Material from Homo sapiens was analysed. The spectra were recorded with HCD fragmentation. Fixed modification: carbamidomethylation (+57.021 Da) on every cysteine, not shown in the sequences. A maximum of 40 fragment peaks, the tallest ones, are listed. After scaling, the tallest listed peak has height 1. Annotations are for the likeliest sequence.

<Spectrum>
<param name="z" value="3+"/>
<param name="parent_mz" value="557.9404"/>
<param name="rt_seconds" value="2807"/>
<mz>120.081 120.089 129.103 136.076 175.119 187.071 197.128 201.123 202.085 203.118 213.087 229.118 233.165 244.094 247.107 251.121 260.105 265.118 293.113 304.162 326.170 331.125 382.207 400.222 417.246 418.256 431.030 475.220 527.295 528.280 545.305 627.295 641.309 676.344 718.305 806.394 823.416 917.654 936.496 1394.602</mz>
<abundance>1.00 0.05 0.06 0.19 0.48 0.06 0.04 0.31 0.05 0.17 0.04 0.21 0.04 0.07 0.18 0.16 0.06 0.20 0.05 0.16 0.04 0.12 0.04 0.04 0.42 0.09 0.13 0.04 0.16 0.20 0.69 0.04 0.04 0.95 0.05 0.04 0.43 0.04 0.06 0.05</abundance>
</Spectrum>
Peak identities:
m/z 175.12: y1 +R
m/z 304.16: y2 +E
m/z 417.25: y3 +L
m/z 545.31: y4 +Q
m/z 676.34: y5 +M
m/z 823.42: y6 +F
m/z 936.50: y7 +L
m/z 293.11: b2 +EY
m/z 400.22: y3-NH3
m/z 527.30: y4-H2O
m/z 528.28: y4-NH3
m/z 806.39: y6-NH3
m/z 475.22: b4-H2O
m/z 718.31: b7-H2O
m/z 265.12: a2
m/z 187.07: internal GE
m/z 201.12: internal LS
m/z 244.09: internal GGE
m/z 260.11: internal MQ
m/z 331.13: internal SGGE
m/z 120.08: imm. F
m/z 136.08: imm. Y
Match: EYLSGGELFMQLER, probability 99%
Elemental formula: C74H114N18O24S; Calculated mass: 1670.7974 Da; Error: +1.2 ppm; Intensity explained: 80%; Bonds covered: 8 of 13; Taxon: Homo sapiens; Precursor neutral mass: 1670.799 Da; Order not fixed by the main ion series: E1-Y2, L3-E7